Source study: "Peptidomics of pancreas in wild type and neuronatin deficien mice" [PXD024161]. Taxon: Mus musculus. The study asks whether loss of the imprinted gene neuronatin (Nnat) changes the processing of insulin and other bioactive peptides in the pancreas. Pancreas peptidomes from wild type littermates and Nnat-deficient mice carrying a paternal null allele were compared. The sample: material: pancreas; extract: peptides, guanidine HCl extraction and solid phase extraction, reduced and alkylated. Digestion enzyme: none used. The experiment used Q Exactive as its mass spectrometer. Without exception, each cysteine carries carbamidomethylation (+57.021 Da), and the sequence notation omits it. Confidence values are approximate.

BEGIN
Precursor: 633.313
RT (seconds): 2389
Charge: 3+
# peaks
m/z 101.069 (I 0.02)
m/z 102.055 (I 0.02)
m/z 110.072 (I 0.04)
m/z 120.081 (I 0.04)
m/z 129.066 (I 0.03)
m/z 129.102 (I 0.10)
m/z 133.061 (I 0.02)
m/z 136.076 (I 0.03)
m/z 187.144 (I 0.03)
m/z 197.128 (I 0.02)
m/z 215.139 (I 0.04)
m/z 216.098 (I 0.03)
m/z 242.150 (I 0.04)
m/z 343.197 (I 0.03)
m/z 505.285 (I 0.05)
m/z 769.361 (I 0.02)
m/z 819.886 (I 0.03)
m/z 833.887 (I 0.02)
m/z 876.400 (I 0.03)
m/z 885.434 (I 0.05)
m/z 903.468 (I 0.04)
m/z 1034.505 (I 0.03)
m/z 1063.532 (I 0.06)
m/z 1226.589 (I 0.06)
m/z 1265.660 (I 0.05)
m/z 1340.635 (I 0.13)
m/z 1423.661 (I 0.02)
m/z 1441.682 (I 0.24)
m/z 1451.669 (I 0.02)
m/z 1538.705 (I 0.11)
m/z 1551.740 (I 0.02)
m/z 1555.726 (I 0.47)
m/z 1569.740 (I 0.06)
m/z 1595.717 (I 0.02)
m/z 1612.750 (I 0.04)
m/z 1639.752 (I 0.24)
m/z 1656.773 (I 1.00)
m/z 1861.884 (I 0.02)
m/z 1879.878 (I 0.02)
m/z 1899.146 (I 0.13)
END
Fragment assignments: 505.285: y4, 1063.532: y9, 1226.589: y10, 1340.635: y11, 1441.682: y12, 1555.726: y13, 1656.773: y14, 885.434: y15^2, 129.066: b2, 242.150: b3, 343.197: b4, 876.400: y7-NH3, 1423.661: y12-H2O, 1538.705: y13-NH3, 769.361: y13-H2O^2, 1639.752: y14-NH3, 819.886: y14-H2O^2, 187.144: internal-IT-CO, 197.128: internal-IT-H2O, 215.139: internal-IT, 216.098: internal-TN, 136.076: immonium Y
Interpretation: GAITNTNYGICLDSRRS (0.99)
PTMs: only the fixed ones; Formula: C77H128N26O28S; Explained intensity: 80%; From protein: Colipase (Clps, Q9CQC2); Protein positions: 95-111; Observed mass: 1896.917 Da; Order not shown by the fragments: G1-A2, G9-D13, S14-S17